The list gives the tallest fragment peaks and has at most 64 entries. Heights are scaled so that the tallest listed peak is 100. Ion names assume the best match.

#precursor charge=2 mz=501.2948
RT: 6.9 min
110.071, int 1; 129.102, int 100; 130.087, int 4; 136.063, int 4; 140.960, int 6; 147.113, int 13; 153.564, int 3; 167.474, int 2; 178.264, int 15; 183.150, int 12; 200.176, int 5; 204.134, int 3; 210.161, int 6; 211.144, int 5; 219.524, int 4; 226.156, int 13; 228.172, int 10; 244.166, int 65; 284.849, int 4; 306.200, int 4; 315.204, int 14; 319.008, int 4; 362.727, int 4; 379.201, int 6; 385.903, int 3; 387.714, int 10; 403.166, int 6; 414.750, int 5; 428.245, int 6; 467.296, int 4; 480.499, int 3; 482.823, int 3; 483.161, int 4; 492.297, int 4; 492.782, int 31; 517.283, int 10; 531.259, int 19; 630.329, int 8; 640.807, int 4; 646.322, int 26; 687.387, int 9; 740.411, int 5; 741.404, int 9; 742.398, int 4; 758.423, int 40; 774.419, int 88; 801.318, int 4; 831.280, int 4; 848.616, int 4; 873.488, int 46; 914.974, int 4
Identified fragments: 147.113: y1 +K, 244.166: y2 +P, 315.204: y3 +A, 517.283: y5 +AM, 646.322: y6 +E, 774.419: y7 +K, 387.714: y7^2, 873.488: y8 +V, 228.172: b2 +KV, 687.387: b6, 758.423: b7 +A, 428.245: b8^2 +P, 129.102: y1-H2O, 130.087: y1-NH3, 226.156: y2-H2O, 379.201: y7-NH3^2, 210.161: b2-H2O, 211.144: b2-NH3, 467.296: b4-H2O, 740.411: b7-H2O, 741.404: b7-NH3, 200.176: a2, 492.782: prec-NH3^2, 403.166: internal-EAMA
Suggested sequence: KVKEAMAPK (99%)
PTMs: none
Chemical formula: C44H80N12O12S
Mass error: +1.1 ppm
Explained intensity: 79%
Cleavages seen: 7 of 8
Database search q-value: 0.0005
From protein: Beta-casein (CSN2, P02666)
Protein's organism: Bos taurus
Measured neutral mass: 1000.575 Da
Order not fixed by the main ion series: A5-M6

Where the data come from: Material from Homo sapiens was analysed. Recorded for this sample: clinical group: acute myeloid leukemia; extract: HLA-bound peptides (immunoprecipitation). The experiment did not involve protease digestion of the sample. MS/MS fragmentation: HCD.